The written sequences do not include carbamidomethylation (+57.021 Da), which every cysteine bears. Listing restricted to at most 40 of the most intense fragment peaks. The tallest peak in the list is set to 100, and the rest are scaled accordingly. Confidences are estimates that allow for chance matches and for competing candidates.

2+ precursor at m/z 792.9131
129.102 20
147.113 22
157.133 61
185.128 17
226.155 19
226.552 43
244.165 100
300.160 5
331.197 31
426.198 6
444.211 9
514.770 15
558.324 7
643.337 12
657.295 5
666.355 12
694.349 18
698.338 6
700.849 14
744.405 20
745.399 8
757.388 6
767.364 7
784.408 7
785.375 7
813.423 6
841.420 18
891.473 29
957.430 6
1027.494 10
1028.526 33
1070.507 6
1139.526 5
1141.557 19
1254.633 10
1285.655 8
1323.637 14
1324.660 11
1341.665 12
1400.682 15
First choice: AIDGSLHFWNLSPK
Confidence in the match: 99%
Explained intensity: 85%
Protein match: Peptide ABC transporter substrate-binding protein (CBS1_06675, A0ABX5QSF3)
Residues: 479-492
Protein's organism: Fervidobacterium changbaicum
Observed mass: 1583.812 Da
Termini: one end was not made by the enzyme
Order not fixed by the main ion series: G4-S5
Annotation:
y1-18: 129.102
y1: 147.113
a2: 157.133
b2: 185.128
y2-18: 226.155
y2: 244.165
b3: 300.160
y3: 331.197
b5-18: 426.198
b5: 444.211
y8^2: 514.770
y5: 558.324
y11^2: 643.337
a7: 666.355
b7: 694.349
y12^2: 700.849
y6: 744.405
y13^2: 757.388
precursor-17^2: 784.408
a8: 813.423
b8: 841.420
y7: 891.473
b9: 1027.494
y8: 1028.526
b10: 1141.557
b11: 1254.633
y11: 1285.655
b12-18: 1323.637
b12: 1341.665
y12: 1400.682

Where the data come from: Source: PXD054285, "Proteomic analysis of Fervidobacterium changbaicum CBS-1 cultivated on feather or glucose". The analysed material came from Fervidobacterium changbaicum. The sample: strain: CBS-1; genome: CP026721. Cleavage enzyme: trypsin. The instrument was Orbitrap Exploris 480.